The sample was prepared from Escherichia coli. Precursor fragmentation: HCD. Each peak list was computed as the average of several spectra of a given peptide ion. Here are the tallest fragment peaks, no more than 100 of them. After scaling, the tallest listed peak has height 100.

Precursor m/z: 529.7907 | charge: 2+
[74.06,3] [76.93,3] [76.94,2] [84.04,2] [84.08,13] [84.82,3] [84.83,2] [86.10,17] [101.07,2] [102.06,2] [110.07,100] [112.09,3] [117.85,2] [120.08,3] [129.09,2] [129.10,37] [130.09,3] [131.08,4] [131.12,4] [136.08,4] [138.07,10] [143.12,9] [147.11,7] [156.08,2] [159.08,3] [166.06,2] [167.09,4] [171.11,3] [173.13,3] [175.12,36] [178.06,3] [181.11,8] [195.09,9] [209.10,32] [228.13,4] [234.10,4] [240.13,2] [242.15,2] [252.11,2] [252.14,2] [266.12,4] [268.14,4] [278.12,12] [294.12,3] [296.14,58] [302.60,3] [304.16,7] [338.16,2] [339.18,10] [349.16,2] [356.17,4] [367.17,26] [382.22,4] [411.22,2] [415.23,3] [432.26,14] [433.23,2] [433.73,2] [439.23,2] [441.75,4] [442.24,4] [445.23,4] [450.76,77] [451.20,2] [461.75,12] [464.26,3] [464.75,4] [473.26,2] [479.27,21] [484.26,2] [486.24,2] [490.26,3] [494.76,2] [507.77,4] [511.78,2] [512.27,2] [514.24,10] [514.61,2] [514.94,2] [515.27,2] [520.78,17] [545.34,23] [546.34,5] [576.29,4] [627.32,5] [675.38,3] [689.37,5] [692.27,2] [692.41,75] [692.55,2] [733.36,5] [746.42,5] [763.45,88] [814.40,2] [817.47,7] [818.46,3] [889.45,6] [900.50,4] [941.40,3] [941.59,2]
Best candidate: TGHAFIKER
Estimated probability: 0.99
Mods: none
Elemental formula: C47H75N15O13
Theoretical neutral mass: 1057.5669 Da
Matched intensity: 76%
Bond coverage: 8 of 8
Organism: Escherichia coli
What each peak is:
* 110.07 = immonium H
* 763.45 = y6
* 450.76 = y7++
* 692.41 = y5
* 296.14 = b3
* 175.12 = y1
* 209.10 = int. HA
* 367.17 = b4
* 545.34 = y4
* 479.27 = y8++
* 86.10 = immonium L/I
* 520.78 = parent-H2O++
* 432.26 = y3
* 84.08 = immonium K-NH3
* 278.12 = b3-H2O
* 339.18 = a4
* 514.24 = b5
* 195.09 = int. GH
* 181.11 = int. HA-CO
* 304.16 = y2
* 627.32 = b6
* 746.42 = y6-NH3
* 546.34 = y4 isotope
* 441.75 = y7-H2O++
* 382.22 = y6++
* 268.14 = a3
* 131.08 = a2
* 356.17 = int. HAF
* 167.09 = int. GH-CO
* 266.12 = int. GHA
* 442.24 = y7-NH3++
* 74.06 = a1
* 112.09 = immonium R-NH3
* 159.08 = b2
* 675.38 = y5-NH3
* 120.08 = immonium F
* 415.23 = y3-NH3
* 84.04 = immonium E-H2O
* 486.24 = a5
* 433.73 = b8-H2O++
* 102.06 = immonium E